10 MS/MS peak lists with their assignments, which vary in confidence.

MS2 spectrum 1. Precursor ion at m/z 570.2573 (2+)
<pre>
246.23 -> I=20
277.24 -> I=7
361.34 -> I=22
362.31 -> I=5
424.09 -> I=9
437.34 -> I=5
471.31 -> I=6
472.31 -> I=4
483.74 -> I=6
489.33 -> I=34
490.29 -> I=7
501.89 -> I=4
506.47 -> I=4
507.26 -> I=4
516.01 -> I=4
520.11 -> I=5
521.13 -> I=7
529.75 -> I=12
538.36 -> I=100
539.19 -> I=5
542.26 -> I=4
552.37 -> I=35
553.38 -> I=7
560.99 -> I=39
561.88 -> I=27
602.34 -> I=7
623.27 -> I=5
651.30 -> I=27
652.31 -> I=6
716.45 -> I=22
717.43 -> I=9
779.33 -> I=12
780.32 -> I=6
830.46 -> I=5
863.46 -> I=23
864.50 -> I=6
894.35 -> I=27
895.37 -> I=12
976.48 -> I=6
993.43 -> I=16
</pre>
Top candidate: M[Oxidation]EM[Oxidation]NIQDVK (confidence 99%)
Peak annotations: b4 538.36 | prec-H2O++ 560.99 | y4 489.33 | b5 651.30 | b7 894.35 | y7 863.46 | y3 361.34 | y6 716.45 | y2 246.23 | b8 993.43 | b6 779.33 | b7 13C 895.37 | y6 13C 717.43 | b3 424.09 | y4 13C 490.29 | b2 277.24 | y5 602.34 | b4-NH3 521.13 | b8-NH3 976.48 | y7 13C 864.50 | b6 13C 780.32 | y4-H2O 471.31 | b5 13C 652.31 | a5 623.27 | y3 13C 362.31 | b4-H2O 520.11 | b4 13C 539.19

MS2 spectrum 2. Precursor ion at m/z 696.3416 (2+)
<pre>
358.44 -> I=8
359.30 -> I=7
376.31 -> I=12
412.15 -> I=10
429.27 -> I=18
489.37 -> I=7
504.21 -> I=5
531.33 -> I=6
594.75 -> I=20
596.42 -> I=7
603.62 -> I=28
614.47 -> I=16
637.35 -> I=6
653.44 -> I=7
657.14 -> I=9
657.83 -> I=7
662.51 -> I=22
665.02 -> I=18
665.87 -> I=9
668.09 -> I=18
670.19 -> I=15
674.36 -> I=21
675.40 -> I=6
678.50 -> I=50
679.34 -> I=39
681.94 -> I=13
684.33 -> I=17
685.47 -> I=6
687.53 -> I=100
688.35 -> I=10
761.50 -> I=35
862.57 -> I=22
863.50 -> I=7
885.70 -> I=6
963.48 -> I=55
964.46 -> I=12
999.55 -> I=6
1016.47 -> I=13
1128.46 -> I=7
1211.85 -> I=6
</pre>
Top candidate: ANNETTSANIQTK (confidence 99%)
Peak annotations: prec-H2O++ 687.53 | y9 963.48 | y7 761.50 | y5 or y11++ 603.62 | y8 862.57 | y6 674.36 | b4 429.27 | b10 1016.47 | y9 13C 964.46 | y3 376.31 | b4-NH3 412.15 | y8 13C 863.50 | y4 489.37 | y6 13C 675.40 | b10-NH3 999.55

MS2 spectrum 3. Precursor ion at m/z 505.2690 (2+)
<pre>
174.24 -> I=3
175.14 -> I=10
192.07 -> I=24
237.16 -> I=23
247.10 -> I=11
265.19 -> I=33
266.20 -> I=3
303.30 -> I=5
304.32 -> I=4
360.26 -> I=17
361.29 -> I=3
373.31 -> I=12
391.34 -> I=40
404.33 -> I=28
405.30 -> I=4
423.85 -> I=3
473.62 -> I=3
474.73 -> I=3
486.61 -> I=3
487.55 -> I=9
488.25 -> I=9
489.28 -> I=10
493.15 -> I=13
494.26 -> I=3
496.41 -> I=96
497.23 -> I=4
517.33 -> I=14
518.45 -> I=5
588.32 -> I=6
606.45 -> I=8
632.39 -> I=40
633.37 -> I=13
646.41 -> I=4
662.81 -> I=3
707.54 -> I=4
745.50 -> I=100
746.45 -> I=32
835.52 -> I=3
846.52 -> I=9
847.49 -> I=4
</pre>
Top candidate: YTLDLTQR (confidence 99%)
Peak annotations: y6 745.50 | prec-H2O++ 496.41 | y5 632.39 | b2 265.19 | y6 13C 746.45 | y3 404.33 | a2 237.16 | b3-H2O 360.26 | y4 517.33 | b4 493.15 | y5 13C 633.37 | y6++ 373.31 | b2-H2O 247.10 | y1 175.14 | y7 846.52 | b5 606.45 | b5-H2O 588.32 | y2 303.30 | y4 13C 518.45 | y7 13C 847.49 | y3 13C 405.30 | b6 707.54 | y7++ 423.85 | b4 13C 494.26 | b3-H2O 13C 361.29 | b7 835.52

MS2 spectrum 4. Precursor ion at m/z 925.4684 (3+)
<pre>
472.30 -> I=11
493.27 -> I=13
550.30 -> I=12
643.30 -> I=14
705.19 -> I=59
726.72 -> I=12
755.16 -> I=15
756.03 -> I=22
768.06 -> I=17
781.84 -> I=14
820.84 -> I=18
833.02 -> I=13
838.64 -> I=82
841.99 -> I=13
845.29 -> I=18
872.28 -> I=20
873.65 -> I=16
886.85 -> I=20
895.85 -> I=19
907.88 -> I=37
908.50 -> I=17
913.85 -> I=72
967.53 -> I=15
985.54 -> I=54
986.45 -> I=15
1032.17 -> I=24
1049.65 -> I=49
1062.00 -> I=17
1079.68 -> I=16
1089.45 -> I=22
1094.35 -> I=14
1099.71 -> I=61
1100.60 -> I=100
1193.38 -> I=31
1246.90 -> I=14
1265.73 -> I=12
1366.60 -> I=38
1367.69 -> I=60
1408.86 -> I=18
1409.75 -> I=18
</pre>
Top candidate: GNAESSLSSM[Oxidation]ITATPVINPSLANLQDK (confidence 60%); else none of these (confidence 40%)
Peak annotations: b17++ 838.64 | y10 1099.71 | y13++ 705.19 | y9 985.54 | b14 1366.60 | b24++ 1193.38 | b18++ 895.85 | y13 1408.86 | y13 13C 1409.75 | b22++ 1079.68 | y9-H2O 967.53 | y9 13C 986.45 | y9++ 493.27 | b13 1265.73 | y10++ 550.30

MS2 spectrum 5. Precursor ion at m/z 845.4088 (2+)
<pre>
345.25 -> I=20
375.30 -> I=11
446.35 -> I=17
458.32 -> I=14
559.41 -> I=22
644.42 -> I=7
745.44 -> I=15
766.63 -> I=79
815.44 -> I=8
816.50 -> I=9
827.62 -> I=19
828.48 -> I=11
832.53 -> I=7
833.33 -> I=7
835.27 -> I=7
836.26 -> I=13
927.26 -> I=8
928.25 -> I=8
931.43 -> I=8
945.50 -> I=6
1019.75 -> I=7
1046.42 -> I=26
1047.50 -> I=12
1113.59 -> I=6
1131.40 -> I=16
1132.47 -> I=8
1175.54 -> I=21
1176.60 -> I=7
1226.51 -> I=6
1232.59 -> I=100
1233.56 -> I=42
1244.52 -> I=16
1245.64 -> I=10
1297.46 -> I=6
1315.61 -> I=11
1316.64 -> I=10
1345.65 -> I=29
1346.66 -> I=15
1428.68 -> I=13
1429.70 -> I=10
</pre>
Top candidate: SAWLGEDDAWLALDK (confidence 99%)
Peak annotations: y11 1232.59 | y13++ 766.63 | y11 13C 1233.56 | y12 1345.65 | y9 1046.42 | y5 559.41 | y10 1175.54 | b3 345.25 | y4 446.35 | b10 1131.40 | b11 1244.52 | y6 745.44 | y12 13C 1346.66 | b4 458.32 | prec-H2O++ 836.26 | b13 1428.68 | y9 13C 1047.50 | b12 1315.61 | y3 375.30 | b12 13C 1316.64 | b13 13C 1429.70 | b11 13C 1245.64 | y7 816.50 | y8 931.43 | b10 13C 1132.47 | b9-H2O 927.26 | y10 13C 1176.60 | b6 644.42 | b11-H2O 1226.51 | b12-H2O 1297.46 | b9 945.50 | b10-H2O 1113.59

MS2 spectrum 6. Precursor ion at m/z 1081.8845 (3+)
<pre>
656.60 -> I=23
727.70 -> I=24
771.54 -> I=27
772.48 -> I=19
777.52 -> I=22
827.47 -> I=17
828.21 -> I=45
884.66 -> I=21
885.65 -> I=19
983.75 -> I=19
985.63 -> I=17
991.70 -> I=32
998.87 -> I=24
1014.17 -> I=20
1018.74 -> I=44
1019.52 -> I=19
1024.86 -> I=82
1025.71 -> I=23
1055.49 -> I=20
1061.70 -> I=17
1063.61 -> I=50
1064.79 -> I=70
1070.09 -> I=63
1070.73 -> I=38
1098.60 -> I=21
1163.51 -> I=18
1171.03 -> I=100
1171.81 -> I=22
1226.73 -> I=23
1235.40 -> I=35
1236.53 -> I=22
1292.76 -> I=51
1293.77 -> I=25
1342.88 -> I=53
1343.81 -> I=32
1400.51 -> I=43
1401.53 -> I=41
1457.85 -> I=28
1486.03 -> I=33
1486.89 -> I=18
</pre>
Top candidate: ATTGNDTNENTEQTLTVNIKDVIDTAPVIR (confidence 99%)
Peak annotations: y21++ 1171.03 | y28+++ 1024.86 | b20-H2O++ 1064.79 | y24++ 1342.88 | b10 or y28-H2O+++ 1018.74 | y25++ 1400.51 | y22++ 1235.40 | y27++ 1486.03 | y7 771.54 | y18++ 998.87 | y13++ 727.70 | y6 656.60 | y11 1226.73 | y10 1098.60 | y8 884.66 | y9 983.75 | y15++ 827.47

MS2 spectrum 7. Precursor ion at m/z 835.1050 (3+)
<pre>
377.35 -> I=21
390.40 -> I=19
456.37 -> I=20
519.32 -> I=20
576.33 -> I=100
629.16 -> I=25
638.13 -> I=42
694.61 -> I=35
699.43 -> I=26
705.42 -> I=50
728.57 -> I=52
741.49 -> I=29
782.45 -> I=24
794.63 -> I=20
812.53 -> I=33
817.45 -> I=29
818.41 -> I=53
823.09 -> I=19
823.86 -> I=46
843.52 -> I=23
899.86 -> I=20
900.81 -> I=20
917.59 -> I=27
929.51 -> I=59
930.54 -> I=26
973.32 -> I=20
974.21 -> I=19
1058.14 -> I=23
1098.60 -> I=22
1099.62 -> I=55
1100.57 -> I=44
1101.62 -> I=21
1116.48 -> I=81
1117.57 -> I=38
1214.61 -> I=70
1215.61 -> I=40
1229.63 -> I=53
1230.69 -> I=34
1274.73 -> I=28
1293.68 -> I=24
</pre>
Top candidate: ENTLTTDDLILPIFVIEGESQR (confidence 90%)
Peak annotations: y5 576.33 | b10 1116.48 | y7 818.41 | b11 1229.63 | y6 705.42 | y11++ 638.13 | b10 13C 1117.57 | y12++ 694.61 | b11 13C 1230.69 | y11 1274.73 | y8 917.59 | b15++ 843.52 | b10-H2O 1098.60 | b16++ 899.86 | y4 519.32 | y17++ 973.32 | y3 390.40

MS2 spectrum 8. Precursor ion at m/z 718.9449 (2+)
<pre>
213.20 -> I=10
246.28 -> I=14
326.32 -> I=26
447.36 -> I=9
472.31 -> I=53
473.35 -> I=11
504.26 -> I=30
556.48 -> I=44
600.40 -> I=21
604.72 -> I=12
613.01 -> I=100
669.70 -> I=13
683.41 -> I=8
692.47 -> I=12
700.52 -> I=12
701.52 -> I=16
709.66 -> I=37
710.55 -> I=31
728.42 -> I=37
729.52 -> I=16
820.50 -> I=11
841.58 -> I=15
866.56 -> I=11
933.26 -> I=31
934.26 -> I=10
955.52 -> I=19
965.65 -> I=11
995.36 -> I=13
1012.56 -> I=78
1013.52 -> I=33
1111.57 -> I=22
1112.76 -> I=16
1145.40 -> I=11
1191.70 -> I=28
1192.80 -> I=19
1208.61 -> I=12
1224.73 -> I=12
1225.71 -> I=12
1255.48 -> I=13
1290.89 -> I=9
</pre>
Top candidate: VILVGNLGAKPEVK (confidence 99%)
Peak annotations: y12++ 613.01 | y10 1012.56 | y4 472.31 | y11++ 556.48 | y7 728.42 | y10 13C 1013.52 | b12 1191.70 | b3 326.32 | y11 1111.57 | y5 600.40 | y9 955.52 | b12 13C 1192.80 | y11 13C 1112.76 | y7 13C 729.52 | y8 841.58 | y2 246.28 | y13++ 669.70 | b7-NH3 692.47 | y12 1224.73 | y4 13C 473.35 | b10 965.65 | b9-NH3 820.50 | b2 213.20 | b13 1290.89

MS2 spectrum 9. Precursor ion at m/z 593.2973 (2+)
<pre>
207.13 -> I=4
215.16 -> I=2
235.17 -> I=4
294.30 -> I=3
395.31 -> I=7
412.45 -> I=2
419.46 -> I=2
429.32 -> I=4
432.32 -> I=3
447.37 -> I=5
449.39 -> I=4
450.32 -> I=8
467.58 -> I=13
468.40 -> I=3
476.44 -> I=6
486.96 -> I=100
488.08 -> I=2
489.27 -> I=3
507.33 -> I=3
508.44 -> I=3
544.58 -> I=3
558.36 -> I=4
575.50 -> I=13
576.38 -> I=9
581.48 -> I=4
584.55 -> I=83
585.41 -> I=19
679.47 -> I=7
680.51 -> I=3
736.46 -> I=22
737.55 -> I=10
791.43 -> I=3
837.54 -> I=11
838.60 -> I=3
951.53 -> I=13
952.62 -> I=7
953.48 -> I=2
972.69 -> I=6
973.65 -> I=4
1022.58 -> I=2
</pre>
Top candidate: YANTGGNITFK (confidence 99%)
Peak annotations: prec-H2O++ 584.55 | y7 736.46 | y9 951.53 | y9-H2O++ 467.58 | y8 837.54 | y7 13C 737.55 | b4 450.32 | y6 679.47 | y3 395.31 | y9 13C 952.62 | y9++ 476.44 | a2 207.13 | b2 235.17 | b5 507.33 | b5-H2O 489.27 | b4-H2O 432.32 | b8 791.43 | y2 294.30 | y6 13C 680.51 | y8 13C 838.60 | y8++ 419.46

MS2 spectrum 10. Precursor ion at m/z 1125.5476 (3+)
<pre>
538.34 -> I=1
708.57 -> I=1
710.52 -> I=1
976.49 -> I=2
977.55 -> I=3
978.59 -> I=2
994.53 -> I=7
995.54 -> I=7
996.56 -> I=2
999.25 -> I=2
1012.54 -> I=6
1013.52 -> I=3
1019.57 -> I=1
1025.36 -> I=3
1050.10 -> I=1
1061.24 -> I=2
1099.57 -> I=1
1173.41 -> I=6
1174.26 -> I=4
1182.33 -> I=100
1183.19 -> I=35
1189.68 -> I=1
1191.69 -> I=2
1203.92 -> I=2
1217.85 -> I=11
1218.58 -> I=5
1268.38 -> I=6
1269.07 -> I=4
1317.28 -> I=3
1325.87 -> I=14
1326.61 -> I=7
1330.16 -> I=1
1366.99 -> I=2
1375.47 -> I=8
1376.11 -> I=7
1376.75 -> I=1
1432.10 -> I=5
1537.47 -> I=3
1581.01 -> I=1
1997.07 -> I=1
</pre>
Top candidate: NTSPIIVDTAPPATPIFSFTDTGSSDEDHITK (confidence 90%)
Peak annotations: y22++ 1182.33 | y25++ 1325.87 | y23++ 1217.85 | y26++ 1375.47 | b10-NH3 995.54 | b10-H2O 994.53 | b10 1012.54 | y24++ 1268.38 | y27++ 1432.10 | b10-NH3 13C 996.56

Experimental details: Species listed for the study: Bathymodiolus thermophilus and Bathymodiolus azoricus. Sample conditions: material: gill tissue. The digestion used trypsin. MS2 resolution: low (0.5 m/z tolerance).